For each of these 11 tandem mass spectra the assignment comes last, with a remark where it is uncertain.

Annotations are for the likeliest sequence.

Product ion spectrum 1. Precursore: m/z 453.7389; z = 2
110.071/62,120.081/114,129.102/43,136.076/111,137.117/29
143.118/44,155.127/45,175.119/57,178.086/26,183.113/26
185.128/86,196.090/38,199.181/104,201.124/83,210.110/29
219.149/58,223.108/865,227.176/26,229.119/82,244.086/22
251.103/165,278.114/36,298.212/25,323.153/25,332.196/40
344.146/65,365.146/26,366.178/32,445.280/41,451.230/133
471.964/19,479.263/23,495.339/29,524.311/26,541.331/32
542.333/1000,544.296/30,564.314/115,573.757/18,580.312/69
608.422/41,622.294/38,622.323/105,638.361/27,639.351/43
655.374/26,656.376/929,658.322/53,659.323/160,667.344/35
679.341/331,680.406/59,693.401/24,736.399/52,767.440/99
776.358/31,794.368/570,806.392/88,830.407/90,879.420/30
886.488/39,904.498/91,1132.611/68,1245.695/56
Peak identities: 185.128: y_1, 298.212: y_2, 445.280: y_3, 542.333: y_4, 656.376: y_5, 251.103: b_2, 365.146: b_3, 639.351: y_5-NH3, 223.108: a_2, 278.114: internal YN, 120.081: immonium F, 136.076: immonium Y
Proposed sequence: SYNPFLR(+10) (99%)
Monoisotopic mass: 905.4635 Da; Residues the ladder does not order: S1-Y2

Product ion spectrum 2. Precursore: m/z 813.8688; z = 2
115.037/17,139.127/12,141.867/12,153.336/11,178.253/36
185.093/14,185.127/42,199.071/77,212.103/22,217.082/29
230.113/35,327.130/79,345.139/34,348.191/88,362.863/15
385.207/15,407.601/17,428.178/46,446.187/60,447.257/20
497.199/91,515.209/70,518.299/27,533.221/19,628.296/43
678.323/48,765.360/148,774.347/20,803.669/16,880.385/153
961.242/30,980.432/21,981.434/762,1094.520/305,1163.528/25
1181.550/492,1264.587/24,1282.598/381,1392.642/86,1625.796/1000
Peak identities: 185.127: y_1, 348.191: y_2, 447.257: y_3, 518.299: y_4, 678.323: y_5, 765.360: y_6, 880.385: y_7, 981.434: y_8, 1094.520: y_9, 1181.550: y_10, 1282.598: y_11, 217.082: b_2, 345.139: b_3, 446.187: b_4, 533.221: b_5, 1163.528: y_10-H2O, 1264.587: y_11-H2O, 1392.642: y_12-H2O, 199.071: b_2-H2O, 327.130: b_3-H2O, 428.178: b_4-H2O, 515.209: b_5-H2O, 628.296: b_6-H2O, 212.103: internal TQ-H2O, 230.113: internal TQ
Proposed sequence: DTQTSITDSC(cam)AVYR(+10) (99%)
Monoisotopic mass: 1625.7231 Da; Residues the ladder does not order: D1-T2

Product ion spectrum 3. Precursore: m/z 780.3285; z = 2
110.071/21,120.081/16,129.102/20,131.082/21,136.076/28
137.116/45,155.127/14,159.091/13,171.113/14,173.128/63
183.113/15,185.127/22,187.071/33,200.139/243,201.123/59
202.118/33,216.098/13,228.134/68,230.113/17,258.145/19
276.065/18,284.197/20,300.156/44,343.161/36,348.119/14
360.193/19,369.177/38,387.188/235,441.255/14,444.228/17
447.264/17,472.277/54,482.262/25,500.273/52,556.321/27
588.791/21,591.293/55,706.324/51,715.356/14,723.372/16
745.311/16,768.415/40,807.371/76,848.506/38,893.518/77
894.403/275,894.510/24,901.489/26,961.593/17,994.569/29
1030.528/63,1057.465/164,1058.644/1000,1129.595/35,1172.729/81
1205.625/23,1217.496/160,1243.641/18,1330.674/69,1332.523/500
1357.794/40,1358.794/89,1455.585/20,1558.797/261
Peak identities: 185.127: y_1, 284.197: y_2, 444.228: y_3, 591.293: y_4, 706.324: y_5, 807.371: y_6, 894.403: y_7, 1057.465: y_8, 1217.496: y_9, 1332.523: y_10, 228.134: b_2, 343.161: b_3, 200.139: a_2, 120.081: immonium F, 136.076: immonium Y
Proposed sequence: NIDC(cam)YSTDFC(cam)VR(+10) (99%)
Monoisotopic mass: 1558.6420 Da; Residues the ladder does not order: N1-I2

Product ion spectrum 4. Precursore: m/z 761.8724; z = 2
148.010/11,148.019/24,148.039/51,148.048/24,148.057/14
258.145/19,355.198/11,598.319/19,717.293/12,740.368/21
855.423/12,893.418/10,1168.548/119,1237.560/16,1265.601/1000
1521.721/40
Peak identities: 598.319: y_5, 855.423: y_7, 1168.548: y_10, 1265.601: y_11, 258.145: b_3, 355.198: b_4
Proposed sequence: SGLPPSEEQPTSQR(+10) (90%)
Monoisotopic mass: 1521.7299 Da; Residues the ladder does not order: S1-L3, P5-E7, E8-Q9, P10-R14

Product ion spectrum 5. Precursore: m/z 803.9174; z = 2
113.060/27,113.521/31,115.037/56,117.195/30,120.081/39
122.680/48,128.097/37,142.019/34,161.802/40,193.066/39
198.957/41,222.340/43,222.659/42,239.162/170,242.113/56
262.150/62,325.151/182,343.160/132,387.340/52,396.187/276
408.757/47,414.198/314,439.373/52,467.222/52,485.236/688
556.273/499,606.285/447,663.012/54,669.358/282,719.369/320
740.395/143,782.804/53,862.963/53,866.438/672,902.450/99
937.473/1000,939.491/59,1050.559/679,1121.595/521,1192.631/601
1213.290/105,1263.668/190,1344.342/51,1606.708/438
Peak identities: none made
Proposed sequence: unassigned

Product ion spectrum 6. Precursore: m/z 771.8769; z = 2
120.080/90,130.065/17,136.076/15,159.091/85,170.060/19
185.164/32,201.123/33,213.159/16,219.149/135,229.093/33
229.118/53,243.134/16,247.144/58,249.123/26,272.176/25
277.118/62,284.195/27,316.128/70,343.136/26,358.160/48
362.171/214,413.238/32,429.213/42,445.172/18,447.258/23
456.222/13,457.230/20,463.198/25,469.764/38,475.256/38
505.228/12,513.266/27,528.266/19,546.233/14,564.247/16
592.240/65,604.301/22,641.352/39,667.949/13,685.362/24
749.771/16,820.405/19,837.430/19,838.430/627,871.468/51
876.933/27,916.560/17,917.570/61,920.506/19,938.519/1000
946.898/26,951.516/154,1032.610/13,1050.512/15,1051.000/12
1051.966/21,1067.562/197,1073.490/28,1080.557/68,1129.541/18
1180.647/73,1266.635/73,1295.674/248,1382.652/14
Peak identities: 513.266: y_4, 838.430: y_7, 951.516: y_8, 1080.557: y_9, 1266.635: y_10, 277.118: b_2, 463.198: b_3, 592.240: b_4, 249.123: a_2, 564.247: a_4, 358.160: internal LDE, 429.213: internal WEL, 445.172: internal EWE, 120.080: immonium F, 159.091: immonium W
Proposed sequence: FEWELPLDEAQR(+10) (80%); alternatively none of these (20%)

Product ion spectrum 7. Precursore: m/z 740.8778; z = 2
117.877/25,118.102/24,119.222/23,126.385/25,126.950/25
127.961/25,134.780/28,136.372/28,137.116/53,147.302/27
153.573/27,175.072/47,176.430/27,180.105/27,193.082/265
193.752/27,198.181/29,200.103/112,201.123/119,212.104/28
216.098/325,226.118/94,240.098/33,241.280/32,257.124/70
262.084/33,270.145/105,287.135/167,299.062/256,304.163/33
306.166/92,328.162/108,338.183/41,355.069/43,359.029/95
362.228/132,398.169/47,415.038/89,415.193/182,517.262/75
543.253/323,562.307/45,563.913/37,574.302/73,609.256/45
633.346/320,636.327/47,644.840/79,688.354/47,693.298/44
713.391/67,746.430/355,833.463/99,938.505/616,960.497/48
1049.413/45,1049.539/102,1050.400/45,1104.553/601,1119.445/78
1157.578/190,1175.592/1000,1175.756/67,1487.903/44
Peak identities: 193.082: y_2, 306.166: y_3, 713.391: y_7, 938.505: y_9, 216.098: b_2, 287.135: b_3, 415.193: b_4, 543.253: b_5, 517.262: b_9++, 1104.553: b_10, 1175.592: b_11, 644.840: b_12++, 688.354: b_13++, 175.072: y_2-H2O, 1049.539: y_10-NH3, 398.169: b_4-NH3, 1157.578: b_11-H2O, 636.327: b_12-NH3++, 200.103: internal QA, 201.123: internal LS, 226.118: internal QP, 257.124: internal QQ, 328.162: internal QAQ, 362.228: internal PQK(+8), 562.307: internal PQK(+8)EA, 633.346: internal PQK(+8)EAA
Proposed sequence: SQAQQPQK(+8)EAALSS (99%)
Monoisotopic mass: 1479.7409 Da; Residues the ladder does not order: S1-Q2, P6-Q7, K8-E9

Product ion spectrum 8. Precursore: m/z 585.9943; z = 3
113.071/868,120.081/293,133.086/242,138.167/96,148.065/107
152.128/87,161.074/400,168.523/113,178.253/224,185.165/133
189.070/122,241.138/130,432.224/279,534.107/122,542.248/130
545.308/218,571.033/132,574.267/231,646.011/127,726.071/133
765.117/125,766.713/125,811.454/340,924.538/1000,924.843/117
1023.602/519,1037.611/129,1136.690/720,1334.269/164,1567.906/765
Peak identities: 811.454: y_6, 924.538: y_7, 1023.602: y_8, 1136.690: y_9, 1567.906: y_14, 189.070: b_2, 161.074: a_2, 120.081: immonium F
Proposed sequence: GMGGAFVLVLYDEIK(+8)K(+8) (45%); alternatively GMGGAFVLVLYDELK(+8)K(+8) (45%)
Leucine and isoleucine cannot be told apart here.

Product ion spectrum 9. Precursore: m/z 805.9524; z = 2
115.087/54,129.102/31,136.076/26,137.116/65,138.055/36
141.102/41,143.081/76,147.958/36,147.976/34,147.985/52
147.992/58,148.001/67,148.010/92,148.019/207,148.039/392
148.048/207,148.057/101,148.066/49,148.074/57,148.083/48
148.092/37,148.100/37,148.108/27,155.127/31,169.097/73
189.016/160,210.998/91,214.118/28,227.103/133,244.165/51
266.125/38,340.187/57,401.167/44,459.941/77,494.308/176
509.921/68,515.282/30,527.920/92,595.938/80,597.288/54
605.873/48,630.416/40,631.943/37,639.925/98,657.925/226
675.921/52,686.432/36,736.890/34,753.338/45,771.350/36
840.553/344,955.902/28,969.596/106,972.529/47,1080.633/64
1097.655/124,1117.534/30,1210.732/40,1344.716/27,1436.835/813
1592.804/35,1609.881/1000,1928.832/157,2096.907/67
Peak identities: 155.127: y_1, 494.308: y_4, 630.416: y_5, 840.553: y_7, 969.596: y_8, 1097.655: y_9, 1210.732: y_10, 605.873: y_10++, 1436.835: y_12, 401.167: b_4, 771.350: b_7, 137.116: y_1-H2O, 1080.633: y_9-NH3, 753.338: b_7-H2O, 340.187: internal PEI, 597.288: internal PEIQE, 686.432: internal PIK(+8)PLE
Proposed sequence: SSPEIQEPIK(+8)PLEK(+8) (99%)
Monoisotopic mass: 1609.8898 Da; Residues the ladder does not order: P3-E4, P8-I9, P11-E13

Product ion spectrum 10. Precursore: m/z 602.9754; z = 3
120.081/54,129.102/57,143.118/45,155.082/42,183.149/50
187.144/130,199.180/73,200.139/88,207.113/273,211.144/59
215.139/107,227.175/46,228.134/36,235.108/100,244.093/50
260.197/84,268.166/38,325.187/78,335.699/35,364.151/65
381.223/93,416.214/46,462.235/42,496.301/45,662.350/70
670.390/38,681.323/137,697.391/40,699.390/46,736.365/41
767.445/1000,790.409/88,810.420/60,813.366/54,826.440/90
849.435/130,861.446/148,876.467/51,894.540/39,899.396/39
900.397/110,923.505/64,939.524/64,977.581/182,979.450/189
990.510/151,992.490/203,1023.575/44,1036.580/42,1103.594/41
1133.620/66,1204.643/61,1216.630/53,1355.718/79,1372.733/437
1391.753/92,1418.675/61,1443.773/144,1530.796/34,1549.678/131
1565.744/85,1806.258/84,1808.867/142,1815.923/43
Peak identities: 381.223: y_3, 876.467: y_8, 990.510: y_9, 1103.594: y_10, 1204.643: y_11, 1372.733: y_13, 1443.773: y_14, 235.108: b_2, 364.151: b_3, 1355.718: y_13-NH3, 207.113: a_2, 416.214: internal TINS, 120.081: immonium F
Proposed sequence: SFEAPATINSASLHPEK(+8) (99%)
Monoisotopic mass: 1805.9039 Da; Residues the ladder does not order: S1-F2, P5-A6, S10-H14, P15-K17

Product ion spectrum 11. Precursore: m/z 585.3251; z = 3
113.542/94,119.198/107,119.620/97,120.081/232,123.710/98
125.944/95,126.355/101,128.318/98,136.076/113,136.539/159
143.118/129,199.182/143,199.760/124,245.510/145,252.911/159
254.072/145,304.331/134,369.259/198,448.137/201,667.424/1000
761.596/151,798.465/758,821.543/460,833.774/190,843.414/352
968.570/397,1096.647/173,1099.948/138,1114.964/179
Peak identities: 369.259: y_3, 667.424: y_7, 798.465: y_8, 968.570: y_10, 843.414: b_9
Proposed sequence: STGEALVQGLMGAAVTLK(+8) (90%)
Monoisotopic mass: 1752.9535 Da; Residues the ladder does not order: S1-Q8, G12-V15, T16-K18

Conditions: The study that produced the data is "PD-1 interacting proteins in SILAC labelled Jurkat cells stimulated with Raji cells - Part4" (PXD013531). The sample was obtained from Homo sapiens. Digestion was done with trypsin. The instrument in this experiment was Orbitrap Fusion Lumos. Processing: isotope clusters collapsed and converted to charge 1; other peaks left as measured.